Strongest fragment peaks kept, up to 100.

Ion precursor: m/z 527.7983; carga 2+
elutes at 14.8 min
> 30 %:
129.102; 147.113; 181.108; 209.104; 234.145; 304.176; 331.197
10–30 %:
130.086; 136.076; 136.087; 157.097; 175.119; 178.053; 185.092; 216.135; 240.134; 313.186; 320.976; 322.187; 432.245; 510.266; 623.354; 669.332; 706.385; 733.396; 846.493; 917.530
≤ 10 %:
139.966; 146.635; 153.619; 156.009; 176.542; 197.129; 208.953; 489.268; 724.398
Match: HALSTITPSK
Estimated probability: 99%
PTMs: none | Intensity explained: 78% | Backbone bonds with an ion: 8 of 9 | Measured neutral mass: 1053.582 Da | Order not fixed by the main ion series: S4-T5
Peak annotations: 147.113 = y1, 234.145 = y2, 331.197 = y3, 432.245 = y4, 846.493 = y8, 917.530 = y9, 209.104 = b2, 322.187 = b3, 510.266 = b5, 623.354 = b6, 724.398 = b7, 129.102 = y1-H2O, 130.086 = y1-NH3, 216.135 = y2-H2O, 313.186 = y3-H2O, 304.176 = b3-H2O, 706.385 = b7-H2O, 181.108 = a2, 157.097 = internal PS-CO, 185.092 = internal PS

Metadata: Cell pellets lysed by bead beating in TEAB/NaDOC/B-PER, TCA precipitation, reduction, alkylation, trypsin digestion, HLB SPE; nanoLC C18 (EASY-nLC 1200) with Q Exactive Plus Orbitrap, DDA top 10, label-free quantification. Recorded for this sample: organism: Clostridium kluyveri-dominated enrichment culture; material: cell pellet; medium: mineral medium. The proteins underwent trypsin digestion. Fragmentation mode: HCD.